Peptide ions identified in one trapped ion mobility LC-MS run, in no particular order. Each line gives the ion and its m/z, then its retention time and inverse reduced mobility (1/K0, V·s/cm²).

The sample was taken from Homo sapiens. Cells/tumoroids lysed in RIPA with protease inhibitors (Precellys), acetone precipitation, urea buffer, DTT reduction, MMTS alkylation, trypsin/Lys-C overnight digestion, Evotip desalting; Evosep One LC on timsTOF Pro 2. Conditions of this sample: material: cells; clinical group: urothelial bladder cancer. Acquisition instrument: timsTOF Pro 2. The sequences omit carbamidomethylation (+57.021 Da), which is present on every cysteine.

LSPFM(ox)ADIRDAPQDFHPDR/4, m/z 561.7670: 27.9 min, 1/K0 0.846
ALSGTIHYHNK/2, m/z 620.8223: 8.1 min, 1/K0 0.919
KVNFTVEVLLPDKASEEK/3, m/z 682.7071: 30.2 min, 1/K0 0.927
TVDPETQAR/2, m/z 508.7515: 7.7 min, 1/K0 0.810
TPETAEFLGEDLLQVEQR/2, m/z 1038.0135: 38.6 min, 1/K0 1.154
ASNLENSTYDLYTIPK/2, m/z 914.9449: 31.0 min, 1/K0 1.073
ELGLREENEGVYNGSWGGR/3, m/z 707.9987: 24.3 min, 1/K0 0.924
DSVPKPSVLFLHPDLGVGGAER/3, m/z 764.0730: 33.5 min, 1/K0 1.000
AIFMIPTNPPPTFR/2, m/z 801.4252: 37.7 min, 1/K0 1.024
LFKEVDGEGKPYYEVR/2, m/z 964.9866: 19.5 min, 1/K0 1.120
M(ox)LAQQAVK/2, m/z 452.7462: 7.7 min, 1/K0 0.780
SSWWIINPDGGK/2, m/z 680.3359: 36.1 min, 1/K0 0.926
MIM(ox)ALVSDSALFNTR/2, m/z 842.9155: 37.4 min, 1/K0 1.054
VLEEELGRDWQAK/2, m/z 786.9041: 23.0 min, 1/K0 1.034
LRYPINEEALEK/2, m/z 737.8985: 21.5 min, 1/K0 0.979
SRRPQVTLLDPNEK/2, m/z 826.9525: 15.7 min, 1/K0 1.038
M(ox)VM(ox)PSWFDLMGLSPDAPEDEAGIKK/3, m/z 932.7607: 40.2 min, 1/K0 0.978
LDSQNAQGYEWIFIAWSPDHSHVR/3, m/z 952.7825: 39.6 min, 1/K0 1.103
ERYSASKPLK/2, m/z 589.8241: 6.3 min, 1/K0 0.862
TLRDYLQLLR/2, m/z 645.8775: 35.3 min, 1/K0 0.958
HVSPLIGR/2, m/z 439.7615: 12.1 min, 1/K0 0.798
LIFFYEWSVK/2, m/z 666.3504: 41.7 min, 1/K0 0.917
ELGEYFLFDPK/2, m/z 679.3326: 38.2 min, 1/K0 0.952
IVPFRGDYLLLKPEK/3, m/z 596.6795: 30.7 min, 1/K0 0.848
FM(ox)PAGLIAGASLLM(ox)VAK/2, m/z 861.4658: 40.4 min, 1/K0 1.188
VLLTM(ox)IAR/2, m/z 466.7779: 24.4 min, 1/K0 0.790
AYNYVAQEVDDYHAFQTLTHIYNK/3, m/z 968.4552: 36.5 min, 1/K0 1.060
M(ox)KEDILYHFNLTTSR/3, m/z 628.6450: 27.8 min, 1/K0 0.879
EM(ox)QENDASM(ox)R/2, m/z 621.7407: 4.6 min, 1/K0 0.840
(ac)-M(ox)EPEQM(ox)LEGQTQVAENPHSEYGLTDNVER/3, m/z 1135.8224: 27.5 min, 1/K0 1.075
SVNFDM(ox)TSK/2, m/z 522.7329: 11.4 min, 1/K0 0.797
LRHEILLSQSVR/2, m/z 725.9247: 15.9 min, 1/K0 0.999
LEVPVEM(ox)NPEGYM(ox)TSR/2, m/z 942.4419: 23.6 min, 1/K0 1.081
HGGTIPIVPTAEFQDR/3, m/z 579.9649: 28.3 min, 1/K0 0.902
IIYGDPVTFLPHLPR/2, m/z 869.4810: 37.7 min, 1/K0 1.100
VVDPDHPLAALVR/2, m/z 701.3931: 29.2 min, 1/K0 0.976
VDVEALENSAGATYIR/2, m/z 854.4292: 31.4 min, 1/K0 1.057
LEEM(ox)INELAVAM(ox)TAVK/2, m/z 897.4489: 30.9 min, 1/K0 1.086
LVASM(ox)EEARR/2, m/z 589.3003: 6.6 min, 1/K0 0.877
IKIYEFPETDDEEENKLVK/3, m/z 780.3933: 26.9 min, 1/K0 0.971
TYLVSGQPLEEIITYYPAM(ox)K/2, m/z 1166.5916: 40.3 min, 1/K0 1.240
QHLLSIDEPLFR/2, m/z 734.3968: 32.7 min, 1/K0 0.992
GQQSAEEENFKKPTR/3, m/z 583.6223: 7.4 min, 1/K0 0.796
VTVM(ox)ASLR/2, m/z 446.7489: 14.2 min, 1/K0 0.757
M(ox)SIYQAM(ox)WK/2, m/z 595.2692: 20.8 min, 1/K0 0.856
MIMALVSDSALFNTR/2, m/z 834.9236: 39.8 min, 1/K0 1.052
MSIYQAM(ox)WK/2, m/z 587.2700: 25.9 min, 1/K0 0.845
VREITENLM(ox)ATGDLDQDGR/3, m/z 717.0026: 20.7 min, 1/K0 0.931
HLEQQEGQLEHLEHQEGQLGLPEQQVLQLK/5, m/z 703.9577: 31.4 min, 1/K0 0.943
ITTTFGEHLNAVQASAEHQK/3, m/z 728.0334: 19.6 min, 1/K0 0.961
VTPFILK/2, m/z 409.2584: 28.7 min, 1/K0 0.788
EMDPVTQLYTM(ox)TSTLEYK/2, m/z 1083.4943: 36.4 min, 1/K0 1.196
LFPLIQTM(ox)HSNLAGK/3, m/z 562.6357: 29.1 min, 1/K0 0.764
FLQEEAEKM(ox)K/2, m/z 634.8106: 9.4 min, 1/K0 0.906
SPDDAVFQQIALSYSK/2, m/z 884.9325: 36.7 min, 1/K0 1.071
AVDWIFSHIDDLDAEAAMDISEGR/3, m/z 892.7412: 42.2 min, 1/K0 1.082
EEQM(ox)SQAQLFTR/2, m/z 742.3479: 18.1 min, 1/K0 0.948
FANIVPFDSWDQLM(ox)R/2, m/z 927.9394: 40.2 min, 1/K0 1.078
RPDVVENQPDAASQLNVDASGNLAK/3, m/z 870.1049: 22.2 min, 1/K0 0.942
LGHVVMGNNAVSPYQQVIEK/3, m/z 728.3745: 25.5 min, 1/K0 0.864
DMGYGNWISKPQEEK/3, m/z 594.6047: 24.4 min, 1/K0 0.812
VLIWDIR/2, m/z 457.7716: 35.2 min, 1/K0 0.800
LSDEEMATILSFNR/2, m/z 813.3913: 37.5 min, 1/K0 1.015
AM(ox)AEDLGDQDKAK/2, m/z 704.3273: 6.9 min, 1/K0 0.973
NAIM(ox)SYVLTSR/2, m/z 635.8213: 24.8 min, 1/K0 0.912
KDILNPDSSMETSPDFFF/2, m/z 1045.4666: 41.5 min, 1/K0 1.145
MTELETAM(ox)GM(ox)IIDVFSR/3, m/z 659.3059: 39.7 min, 1/K0 0.816